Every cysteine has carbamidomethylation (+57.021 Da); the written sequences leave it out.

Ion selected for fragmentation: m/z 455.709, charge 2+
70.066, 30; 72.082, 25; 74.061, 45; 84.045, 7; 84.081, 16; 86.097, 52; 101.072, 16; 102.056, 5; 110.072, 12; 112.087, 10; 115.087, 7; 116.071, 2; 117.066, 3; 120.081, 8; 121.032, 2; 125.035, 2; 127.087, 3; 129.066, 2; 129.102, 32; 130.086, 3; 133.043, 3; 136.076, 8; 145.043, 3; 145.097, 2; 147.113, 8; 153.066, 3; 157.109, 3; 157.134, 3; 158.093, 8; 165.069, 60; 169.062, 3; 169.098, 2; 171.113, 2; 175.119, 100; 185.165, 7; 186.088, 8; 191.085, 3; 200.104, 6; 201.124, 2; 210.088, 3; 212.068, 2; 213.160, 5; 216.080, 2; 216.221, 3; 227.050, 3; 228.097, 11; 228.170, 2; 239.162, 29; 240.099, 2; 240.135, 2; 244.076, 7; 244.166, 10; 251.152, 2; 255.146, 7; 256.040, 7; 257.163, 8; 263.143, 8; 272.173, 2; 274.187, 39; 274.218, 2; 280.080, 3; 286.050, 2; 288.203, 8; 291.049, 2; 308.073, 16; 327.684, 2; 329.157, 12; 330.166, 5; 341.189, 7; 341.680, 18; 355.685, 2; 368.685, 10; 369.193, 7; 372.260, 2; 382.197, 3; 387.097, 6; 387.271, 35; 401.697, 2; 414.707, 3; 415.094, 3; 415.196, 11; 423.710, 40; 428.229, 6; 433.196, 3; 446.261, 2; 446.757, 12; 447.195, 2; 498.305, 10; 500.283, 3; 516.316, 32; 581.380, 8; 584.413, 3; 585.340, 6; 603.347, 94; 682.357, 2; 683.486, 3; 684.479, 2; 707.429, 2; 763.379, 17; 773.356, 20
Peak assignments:
Imm-V	72.082
Imm-E-H2O	84.045
Imm-L/I	86.097
Imm-E	102.056
Imm-R-NH3	112.087
Imm-C(cam)	133.043
y1-H2O+	157.109
y1-NH3+	158.093
y1+	175.119
internal LV-CO	185.165
internal LV	213.160
b2-CH4SO+	244.076
y2-NH3+	257.163
y2+	274.187
a2+	280.080
b2+	308.073
internal SEL	330.166
y6++	382.197
y3+	387.271
parent-CH4SO++	423.710
parent-NH3++	447.195
y4-H2O+	498.305
y4+	516.316
y5-H2O+	585.340
y5+	603.347
y6+	763.379
Best match: M(ox)CSELVR [confident]
PTMs: oxidation on M1; Matched intensity: 49%; Bond coverage: 6 of 6; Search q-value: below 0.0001; Protein's organism: Frankia alni; Precursor neutral mass: 909.403 Da

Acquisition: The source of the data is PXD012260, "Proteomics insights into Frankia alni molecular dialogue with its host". The sample analysed here came from Frankia alni ACN14a. Sample details: strain: ACN14a. The peptides result from digestion with trypsin. The mass spectrometer used for acquisition was Q Exactive.